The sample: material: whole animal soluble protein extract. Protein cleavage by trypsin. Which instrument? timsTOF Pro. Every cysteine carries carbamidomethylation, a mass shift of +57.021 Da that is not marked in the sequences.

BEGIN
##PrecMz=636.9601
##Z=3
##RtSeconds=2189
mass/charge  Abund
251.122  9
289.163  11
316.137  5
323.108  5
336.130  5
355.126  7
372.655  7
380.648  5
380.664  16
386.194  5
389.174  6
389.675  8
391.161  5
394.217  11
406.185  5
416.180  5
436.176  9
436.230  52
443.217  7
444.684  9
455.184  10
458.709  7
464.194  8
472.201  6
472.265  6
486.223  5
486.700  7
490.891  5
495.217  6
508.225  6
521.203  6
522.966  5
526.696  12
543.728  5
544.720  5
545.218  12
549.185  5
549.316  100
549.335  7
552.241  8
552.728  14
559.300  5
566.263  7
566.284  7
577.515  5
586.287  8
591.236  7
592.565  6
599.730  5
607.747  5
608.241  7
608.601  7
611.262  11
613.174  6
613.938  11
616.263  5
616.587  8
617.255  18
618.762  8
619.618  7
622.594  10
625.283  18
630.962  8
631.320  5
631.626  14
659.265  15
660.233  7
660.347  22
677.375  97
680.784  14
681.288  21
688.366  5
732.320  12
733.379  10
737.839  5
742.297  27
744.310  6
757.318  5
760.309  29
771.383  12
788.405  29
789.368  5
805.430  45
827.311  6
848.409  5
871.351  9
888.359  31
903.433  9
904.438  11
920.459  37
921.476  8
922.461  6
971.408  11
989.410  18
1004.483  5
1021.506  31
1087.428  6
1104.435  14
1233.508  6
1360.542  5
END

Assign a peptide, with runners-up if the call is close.
MFHENTQTDQQLFNR (0.99)

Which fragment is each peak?
549.316 = y4+, 677.375 = y5+, 436.230 = y3+, 805.430 = y6+, 920.459 = y7+, 1021.506 = y8+, 888.359 = b7+, 788.405 = y6-NH3+, 760.309 = b6+, 742.297 = b6-H2O+, 660.347 = y5-NH3+, 681.288 = b11++ M+1, 989.410 = b8+, 380.664 = b6++, 659.265 = b5+, 552.728 = b9++, 1104.435 = b9+, 680.784 = b11++, 545.218 = b4+, 289.163 = y2+, 971.408 = b8-H2O+, 871.351 = b7-NH3+, 436.176 = b7-NH3++, 444.684 = b7++, 251.122 = a2+, 903.433 = y7-NH3+, 630.962 = precursor-H2O+++, 608.241 = b10-NH3++, 486.700 = b8-NH3++, 566.284 = y9-H2O++, 1087.428 = b9-NH3+, 495.217 = b8++, 1004.483 = y8-NH3+, 416.180 = b3+, 1360.542 = b11+, 607.747 = b10-H2O++, 543.728 = b9-H2O++